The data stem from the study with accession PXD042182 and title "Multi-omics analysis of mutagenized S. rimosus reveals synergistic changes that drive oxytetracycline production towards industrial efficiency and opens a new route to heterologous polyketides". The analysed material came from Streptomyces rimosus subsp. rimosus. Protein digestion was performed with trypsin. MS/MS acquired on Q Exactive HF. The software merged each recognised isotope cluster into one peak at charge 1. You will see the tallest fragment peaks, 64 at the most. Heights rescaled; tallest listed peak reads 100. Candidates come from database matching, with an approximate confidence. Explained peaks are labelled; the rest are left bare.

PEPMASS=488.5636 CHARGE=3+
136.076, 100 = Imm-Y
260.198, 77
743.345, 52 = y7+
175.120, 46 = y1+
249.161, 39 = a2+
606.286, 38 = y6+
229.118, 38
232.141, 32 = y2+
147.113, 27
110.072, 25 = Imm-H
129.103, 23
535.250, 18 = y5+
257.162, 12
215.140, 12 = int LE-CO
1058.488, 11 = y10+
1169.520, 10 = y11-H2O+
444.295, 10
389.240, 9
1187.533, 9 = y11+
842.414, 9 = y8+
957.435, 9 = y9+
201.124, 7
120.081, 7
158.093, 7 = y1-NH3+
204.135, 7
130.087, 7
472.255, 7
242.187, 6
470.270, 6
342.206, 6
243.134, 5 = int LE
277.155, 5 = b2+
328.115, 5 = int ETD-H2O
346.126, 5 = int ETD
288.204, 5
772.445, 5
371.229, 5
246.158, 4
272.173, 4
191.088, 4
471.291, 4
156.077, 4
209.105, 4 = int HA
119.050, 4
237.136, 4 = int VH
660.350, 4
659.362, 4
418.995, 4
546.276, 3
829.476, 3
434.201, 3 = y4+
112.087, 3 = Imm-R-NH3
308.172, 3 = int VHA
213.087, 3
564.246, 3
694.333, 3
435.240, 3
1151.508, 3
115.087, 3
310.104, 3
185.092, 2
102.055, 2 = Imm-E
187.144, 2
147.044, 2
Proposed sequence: YLETDVHATSDGR (0.99)
Modified residues: none
Elemental formula: C61H94N18O24
Theoretical neutral mass: 1462.6688 Da
Precursor error: +0.1 ppm
Bonds covered: 10 of 12
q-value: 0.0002
Source protein: Glycerophosphoryl diester phosphodiesterase (ugpQ1, A0ABY3YT20)
Protein positions: 53-65
Organism: Streptomyces rimosus
Precursor neutral mass: 1462.669 Da
Stretches of unproven order: Y1-L2, S10-D11